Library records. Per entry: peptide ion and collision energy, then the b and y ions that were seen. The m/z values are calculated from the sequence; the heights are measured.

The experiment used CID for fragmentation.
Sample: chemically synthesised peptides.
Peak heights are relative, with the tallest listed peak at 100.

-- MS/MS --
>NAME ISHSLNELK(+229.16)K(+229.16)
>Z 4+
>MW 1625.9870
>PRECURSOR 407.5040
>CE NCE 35
MZ|INTENSITY %|ion
201.123|2|b2
245.183|2|y2(3+)
269.653|1|b5(2+)
282.877|3|y3(3+)
326.674|7|b6(2+)
338.182|2|b3
363.906|8|y5(3+)
367.270|100|y2(2+)
376.276|26|y1
391.196|20|b7(2+)
401.601|6|y6(3+)
417.913|9|b9(3+)
423.812|34|y3(2+)
425.214|21|b4
430.611|3|y7(3+)
447.738|15|b8(2+)
476.298|4|y8(3+)
488.334|29|y4(2+)
505.308|23|y9(3+)
538.298|5|b5
545.355|12|y5(2+)
652.341|2|b6
781.384|8|b7

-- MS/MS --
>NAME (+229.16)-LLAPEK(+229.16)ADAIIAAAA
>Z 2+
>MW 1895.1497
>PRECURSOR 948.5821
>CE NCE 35
MZ|INTENSITY %|ion
343.254|3|b1
456.338|4|b2
527.375|9|b3
591.387|2|b7(2+)
600.372|1|y7
648.900|20|b8(2+)
684.419|17|b9(2+)
685.398|2|y12(2+)
740.961|42|b10(2+)
753.471|3|b5
797.503|38|b11(2+)
833.021|74|b12(2+)
868.540|100|b13(2+)
904.058|56|b14(2+)
1110.729|1|b6
1143.693|2|y10
1296.793|2|b8
1369.789|7|y12
1440.826|2|y13
1480.914|2|b10
1553.910|2|y14

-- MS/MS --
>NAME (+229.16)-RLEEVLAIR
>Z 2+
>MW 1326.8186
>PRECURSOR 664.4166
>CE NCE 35
MZ|INTENSITY %|ion
286.200|3|y5(2+)
288.203|11|y2
350.721|3|y6(2+)
359.240|10|y3
379.224|10|b4(2+)
386.271|24|b1
415.243|7|y7(2+)
428.758|8|b5(2+)
472.324|16|y4
485.300|28|b6(2+)
499.355|18|b2
520.819|93|b7(2+)
571.393|100|y5
577.361|65|b8(2+)
628.398|90|b3
700.435|65|y6
757.441|65|b4
829.478|14|y7
856.509|30|b5
942.562|61|y8
969.593|18|b6
1040.630|36|b7
1153.714|80|b8

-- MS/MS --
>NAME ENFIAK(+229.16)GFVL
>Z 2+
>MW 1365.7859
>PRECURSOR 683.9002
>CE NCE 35
MZ|INTENSITY %|ion
231.170|7|y2
244.093|2|b2
378.239|1|y3
391.161|8|b3
432.281|1|y6(2+)
435.260|4|y4
466.774|2|b6(2+)
488.823|3|y7(2+)
495.285|3|b7(2+)
504.245|10|b4
562.357|23|y8(2+)
568.819|42|b8(2+)
575.282|6|b5
618.353|100|b9(2+)
619.379|69|y9(2+)
792.518|22|y5
863.555|33|y6
932.540|25|b6
976.639|9|y7
989.562|5|b7
1123.708|2|y8
1136.630|14|b8

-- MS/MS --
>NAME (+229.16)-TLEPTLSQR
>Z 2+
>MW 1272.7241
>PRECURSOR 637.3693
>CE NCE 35
MZ|INTENSITY %|ion
303.178|6|y2
331.218|15|b1
390.210|3|y3
444.302|16|b2
503.294|3|y4
573.345|80|b3
604.341|3|y5
670.397|2|b4
701.394|100|y6
771.445|19|b5
830.437|18|y7
884.529|22|b6
943.521|29|y8
971.561|10|b7
1099.620|11|b8

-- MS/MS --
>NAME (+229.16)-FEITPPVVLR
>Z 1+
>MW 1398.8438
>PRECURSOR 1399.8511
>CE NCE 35
MZ|INTENSITY %|ion
506.281|48|b2
583.393|2|y5
619.365|42|b3
680.445|48|y6
720.413|100|b4
781.493|9|y7
817.466|5|b5
894.577|67|y8
914.518|2|b6
1013.587|33|b7
1023.620|5|y9
1112.655|51|b8
1225.739|60|b9

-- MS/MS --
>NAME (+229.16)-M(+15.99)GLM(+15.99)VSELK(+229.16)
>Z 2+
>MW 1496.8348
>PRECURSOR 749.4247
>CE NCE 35
MZ|INTENSITY %|ion
376.276|83|y1
377.206|19|b1
402.755|5|y5(2+)
434.227|4|b2
476.273|4|y6(2+)
489.360|89|y2
532.815|8|y7(2+)
547.311|6|b3
561.326|5|y8(2+)
618.402|35|y3
694.347|88|b4
705.434|100|y4
793.415|45|b5
804.503|44|y5
880.447|31|b6
951.538|4|y6
1009.490|92|b7
1064.622|2|y7
1121.644|11|y8
1122.574|54|b8

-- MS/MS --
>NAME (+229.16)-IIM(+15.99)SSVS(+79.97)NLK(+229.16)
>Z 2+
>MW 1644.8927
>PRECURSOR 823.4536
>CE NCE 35
MZ|INTENSITY %|ion
343.254|47|b1
376.276|100|y1
435.238|2|y5(2+)
456.338|37|b2
478.754|3|y6(2+)
489.360|25|y2
595.788|3|y8(2+)
603.374|97|b3
652.330|8|y9(2+)
690.406|24|b4
770.401|28|y4
777.438|38|b5
869.469|9|y5
876.506|16|b6
956.502|10|y6
1043.534|21|y7
1157.547|16|b8
1190.569|15|y8
1270.632|35|b9
1303.653|17|y9